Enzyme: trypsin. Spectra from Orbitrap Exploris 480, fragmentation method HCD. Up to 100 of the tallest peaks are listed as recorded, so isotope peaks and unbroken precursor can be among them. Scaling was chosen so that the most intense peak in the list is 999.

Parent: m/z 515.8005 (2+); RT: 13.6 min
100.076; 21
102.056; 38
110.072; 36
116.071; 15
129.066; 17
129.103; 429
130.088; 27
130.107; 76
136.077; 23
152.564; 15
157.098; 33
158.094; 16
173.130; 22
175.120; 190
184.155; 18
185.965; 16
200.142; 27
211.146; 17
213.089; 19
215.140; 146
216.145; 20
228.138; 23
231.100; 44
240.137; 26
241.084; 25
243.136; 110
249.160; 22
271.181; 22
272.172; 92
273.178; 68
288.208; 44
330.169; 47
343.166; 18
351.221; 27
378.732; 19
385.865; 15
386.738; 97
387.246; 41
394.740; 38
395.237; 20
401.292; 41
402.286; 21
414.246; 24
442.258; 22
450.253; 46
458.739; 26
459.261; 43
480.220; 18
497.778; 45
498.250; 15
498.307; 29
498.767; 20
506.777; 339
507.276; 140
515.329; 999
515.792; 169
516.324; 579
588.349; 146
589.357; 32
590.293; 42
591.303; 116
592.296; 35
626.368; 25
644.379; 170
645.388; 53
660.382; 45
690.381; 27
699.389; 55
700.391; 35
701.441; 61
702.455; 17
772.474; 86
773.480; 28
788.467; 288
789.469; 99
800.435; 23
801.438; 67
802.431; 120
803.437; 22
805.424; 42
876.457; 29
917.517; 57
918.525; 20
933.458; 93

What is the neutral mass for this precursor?
1029.586 Da, i.e. (m/z − 1.00728) × 2.

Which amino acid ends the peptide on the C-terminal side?
It is lysine (K).

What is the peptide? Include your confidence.
LESLGEVRK
Certainty: very likely, 95%

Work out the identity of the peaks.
[(402.286, "y(3)"), (588.349, "y(5)"), (701.441, "y(6)"), (351.221, "y(6)++"), (788.467, "y(7)"), (394.740, "y(7)++"), (917.517, "y(8)"), (459.261, "y(8)++"), (243.136, "b(2)"), (330.169, "b(3)"), (129.103, "y(1)-H2O"), (130.088, "y(1)-NH3"), (450.253, "y(8)-H2O++"), (215.140, "a(2)"), (102.056, "imm(E)"), (130.107, "y(1)-H2O isotope"), (216.145, "a(2) isotope"), (589.357, "y(5) isotope"), (789.469, "y(7) isotope"), (918.525, "y(8) isotope")]

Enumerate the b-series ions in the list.
b2 and b3.

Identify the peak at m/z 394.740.
What appears at m/z 394.740 is y(7)++, namely the last 7 residues (SLGEVRK), charge 2+.

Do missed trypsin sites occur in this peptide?
It contains 1, located after R8.